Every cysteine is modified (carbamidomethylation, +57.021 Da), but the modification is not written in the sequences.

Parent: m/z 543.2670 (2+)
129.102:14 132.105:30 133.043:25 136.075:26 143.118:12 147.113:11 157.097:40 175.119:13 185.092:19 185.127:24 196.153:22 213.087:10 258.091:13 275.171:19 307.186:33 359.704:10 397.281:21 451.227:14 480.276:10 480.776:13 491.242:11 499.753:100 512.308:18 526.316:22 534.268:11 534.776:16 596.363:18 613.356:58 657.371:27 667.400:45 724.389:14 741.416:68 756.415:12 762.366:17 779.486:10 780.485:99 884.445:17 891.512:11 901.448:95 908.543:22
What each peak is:
y1 185.127
y3 397.281
y4 512.308
y5 613.356
y5++ 307.186
y6 741.416
y7 901.448
y7++ 451.227
y8++ 499.753
b2 185.092
y6-NH3 724.389
y8-NH3++ 491.242
a2 157.097
precursor-H2O++ 534.268
internal PC 258.091
imm(C(cam)) 133.043
Plausible peptides:
- SPCQTDVLR[+10.0083] | 0.99
Chemical formula: C37[13C]6H74N10[15N]4O16S
Calculated mass: 1084.5211 Da
Mass error: -1.5 ppm
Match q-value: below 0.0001
From protein: Interferon-induced protein with tetratricopeptide repeats 3 (IFIT3, O14879)
Residues: 237-245
Neutral mass: 1084.519 Da
Residues whose order the peaks leave open: V7-L8

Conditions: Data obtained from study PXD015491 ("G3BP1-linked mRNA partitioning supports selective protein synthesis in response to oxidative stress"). Sample organism: Homo sapiens. Conditions of this sample: strain: PC-3; material: cells; extract: streptavidin pull-down of APEX-biotinylated proteins; silac mix: light empty-vector APEX control and heavy APEX-G3BP1. Proteins were cut into peptides with trypsin. The instrument was Orbitrap Fusion Lumos, and the fragmentation method was HCD.